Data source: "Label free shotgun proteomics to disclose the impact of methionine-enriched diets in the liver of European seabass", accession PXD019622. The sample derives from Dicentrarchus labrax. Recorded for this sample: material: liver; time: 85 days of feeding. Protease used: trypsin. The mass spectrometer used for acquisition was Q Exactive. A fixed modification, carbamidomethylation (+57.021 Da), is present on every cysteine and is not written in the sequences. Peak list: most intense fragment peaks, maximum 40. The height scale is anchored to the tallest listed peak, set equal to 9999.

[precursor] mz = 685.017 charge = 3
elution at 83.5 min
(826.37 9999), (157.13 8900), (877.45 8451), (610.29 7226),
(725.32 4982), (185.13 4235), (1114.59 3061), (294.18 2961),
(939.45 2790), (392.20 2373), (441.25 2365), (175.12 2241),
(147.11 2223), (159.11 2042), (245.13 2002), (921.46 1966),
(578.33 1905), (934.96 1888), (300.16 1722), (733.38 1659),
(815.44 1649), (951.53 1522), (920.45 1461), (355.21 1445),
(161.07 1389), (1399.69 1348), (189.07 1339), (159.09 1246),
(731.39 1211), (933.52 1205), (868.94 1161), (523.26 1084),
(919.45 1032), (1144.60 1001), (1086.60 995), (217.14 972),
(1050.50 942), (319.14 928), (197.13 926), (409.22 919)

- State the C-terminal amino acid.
  Arginine (R)

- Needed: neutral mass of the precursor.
  That works out to 2052.029 Da: (m/z − 1.00728) × 3.

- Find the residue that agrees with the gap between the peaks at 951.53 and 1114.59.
  The gap is 163.06, which matches tyrosine (Y), residue mass 163.06.

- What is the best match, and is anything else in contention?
  1. ALDPTRPVTYITDSNYAR | 0.99

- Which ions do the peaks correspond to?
  - 826.37: y7
- 157.13: a2
- 877.45: y15^2+
- 610.29: y5
- 725.32: y6
- 185.13: b2
- 1114.59: b10
- 939.45: y8
- 175.12: y1
- 934.96: y16^2+
- 300.16: b3
- 951.53: b9
- 355.21: internal PTR
- 1399.69: y12
- 933.52: b9-18
- 868.94: y15-17^2+
- 523.26: y4
- 1086.60: a10
- 197.13: internal PV
- 409.22: y3

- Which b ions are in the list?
  b2, b3, b9 and b10.